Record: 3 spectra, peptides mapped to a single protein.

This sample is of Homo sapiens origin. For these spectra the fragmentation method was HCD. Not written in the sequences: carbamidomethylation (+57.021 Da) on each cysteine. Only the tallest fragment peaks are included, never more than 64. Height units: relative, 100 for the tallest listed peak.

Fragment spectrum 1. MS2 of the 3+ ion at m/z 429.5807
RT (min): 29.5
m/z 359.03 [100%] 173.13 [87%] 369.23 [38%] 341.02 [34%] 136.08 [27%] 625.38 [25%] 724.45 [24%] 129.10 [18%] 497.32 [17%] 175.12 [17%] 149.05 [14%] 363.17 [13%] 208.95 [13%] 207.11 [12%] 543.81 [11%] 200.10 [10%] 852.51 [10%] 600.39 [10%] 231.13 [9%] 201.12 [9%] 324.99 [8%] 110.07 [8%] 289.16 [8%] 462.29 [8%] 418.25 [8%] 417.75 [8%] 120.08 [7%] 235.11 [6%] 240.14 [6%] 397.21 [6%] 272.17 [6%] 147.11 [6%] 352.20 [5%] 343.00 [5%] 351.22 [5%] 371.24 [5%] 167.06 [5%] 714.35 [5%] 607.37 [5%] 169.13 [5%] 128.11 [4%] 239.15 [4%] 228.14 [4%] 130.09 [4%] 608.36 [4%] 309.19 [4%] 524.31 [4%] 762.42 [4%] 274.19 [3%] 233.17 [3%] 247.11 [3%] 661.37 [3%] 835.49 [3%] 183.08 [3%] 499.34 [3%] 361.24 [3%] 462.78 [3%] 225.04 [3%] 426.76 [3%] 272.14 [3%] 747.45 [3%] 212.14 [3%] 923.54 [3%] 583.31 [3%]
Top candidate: SLYAQVQKPPR (prob. 0.99)
Marked peaks: {"136.08": "immonium Y", "173.13": "a2", "175.12": "y1", "200.10": "int(AQ)", "201.12": "b2", "207.11": "int(YA-CO)", "228.14": "int(QV)", "235.11": "int(YA)", "272.17": "y2", "351.22": "y3-H2O", "352.20": "y3-NH3", "363.17": "int(YAQ)", "369.23": "y3", "418.25": "y7-NH3^2", "426.76": "y7^2", "497.32": "y4", "543.81": "y9^2", "608.36": "y5-NH3", "625.38": "y5", "724.45": "y6", "835.49": "y7-NH3", "852.51": "y7", "923.54": "y8"}

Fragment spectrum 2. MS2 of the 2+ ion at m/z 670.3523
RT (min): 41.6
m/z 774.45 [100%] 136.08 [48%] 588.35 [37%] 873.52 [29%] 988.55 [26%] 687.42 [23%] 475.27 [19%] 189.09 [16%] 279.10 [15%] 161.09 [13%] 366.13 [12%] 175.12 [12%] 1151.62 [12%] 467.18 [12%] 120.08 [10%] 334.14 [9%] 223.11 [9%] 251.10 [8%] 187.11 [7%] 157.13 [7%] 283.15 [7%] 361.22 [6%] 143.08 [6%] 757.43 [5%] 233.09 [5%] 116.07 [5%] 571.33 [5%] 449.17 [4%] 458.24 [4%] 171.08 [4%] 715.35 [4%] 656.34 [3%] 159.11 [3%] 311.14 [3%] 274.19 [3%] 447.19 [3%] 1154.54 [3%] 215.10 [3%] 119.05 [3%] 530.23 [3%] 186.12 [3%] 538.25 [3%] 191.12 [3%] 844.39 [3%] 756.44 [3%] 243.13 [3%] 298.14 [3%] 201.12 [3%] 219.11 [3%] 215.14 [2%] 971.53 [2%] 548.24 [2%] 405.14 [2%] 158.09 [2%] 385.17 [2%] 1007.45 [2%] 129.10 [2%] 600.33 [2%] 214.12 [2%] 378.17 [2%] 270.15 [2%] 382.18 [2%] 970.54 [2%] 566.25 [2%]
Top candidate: TSYDVSVLNSVR (prob. 0.99)
Marked peaks: {"136.08": "immonium Y", "158.09": "y1-NH3", "159.11": "int(VS-CO)", "161.09": "a2", "171.08": "b2-H2O", "175.12": "y1", "187.11": "int(VS)", "189.09": "b2", "215.10": "int(DV)", "223.11": "int(SY-CO)", "233.09": "int(SY-H2O)", "251.10": "int(SY)", "274.19": "y2", "279.10": "int(YD)", "334.14": "b3-H2O", "361.22": "y3", "366.13": "int(SYD)", "378.17": "int(YDV)", "449.17": "b4-H2O", "458.24": "y4-NH3", "467.18": "b4", "475.27": "y4", "538.25": "a5", "548.24": "b5-H2O", "566.25": "b5", "571.33": "y5-NH3", "588.35": "y5", "687.42": "y6", "756.44": "y7-H2O", "757.43": "y7-NH3", "774.45": "y7", "873.52": "y8", "970.54": "y9-H2O", "971.53": "y9-NH3", "988.55": "y9", "1151.62": "y10"}

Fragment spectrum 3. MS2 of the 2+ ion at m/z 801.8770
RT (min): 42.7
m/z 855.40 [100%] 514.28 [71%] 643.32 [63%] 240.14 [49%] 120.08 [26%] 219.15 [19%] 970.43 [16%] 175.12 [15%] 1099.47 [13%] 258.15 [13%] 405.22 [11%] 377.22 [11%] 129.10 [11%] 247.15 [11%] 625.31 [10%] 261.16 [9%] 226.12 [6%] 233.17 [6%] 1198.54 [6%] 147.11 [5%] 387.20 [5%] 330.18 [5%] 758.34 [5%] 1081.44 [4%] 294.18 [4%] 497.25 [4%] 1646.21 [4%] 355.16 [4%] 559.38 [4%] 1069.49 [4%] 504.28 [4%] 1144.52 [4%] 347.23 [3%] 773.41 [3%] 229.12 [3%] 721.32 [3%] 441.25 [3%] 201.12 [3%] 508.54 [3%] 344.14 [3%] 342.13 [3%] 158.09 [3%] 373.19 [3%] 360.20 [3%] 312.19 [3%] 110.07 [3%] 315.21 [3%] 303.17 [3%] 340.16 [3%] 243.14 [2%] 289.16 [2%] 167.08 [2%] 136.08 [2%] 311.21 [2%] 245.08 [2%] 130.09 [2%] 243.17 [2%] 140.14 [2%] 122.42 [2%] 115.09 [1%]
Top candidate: GSLFVEDPDEPQNR (prob. 0.99)
Marked peaks: {"120.08": "immonium F", "158.09": "y1-NH3", "175.12": "y1", "201.12": "int(SL)", "219.15": "int(FV-CO)", "226.12": "int(PQ)", "229.12": "int(VE)", "233.17": "int(LF-CO)", "240.14": "b3-H2O", "247.15": "int(FV)", "258.15": "b3", "261.16": "int(LF)", "289.16": "y2", "340.16": "int(PQN)", "342.13": "int(EDP)", "344.14": "int(VED)", "355.16": "int(EPQ)", "377.22": "a4", "387.20": "b4-H2O", "405.22": "b4", "497.25": "y4-NH3", "504.28": "b5", "514.28": "y4", "625.31": "y5-H2O", "643.32": "y5", "758.34": "y6", "855.40": "y7", "970.43": "y8", "1099.47": "y9", "1198.54": "y10"}

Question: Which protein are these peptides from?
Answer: Cadherin-5 (CDH5, P33151).

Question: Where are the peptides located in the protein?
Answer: GSLFVEDPDEPQNR (278-291), TSYDVSVLNSVR (656-667), SLYAQVQKPPR (683-693).

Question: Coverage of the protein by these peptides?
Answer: Coverage: 37 of 784 residues, 5%.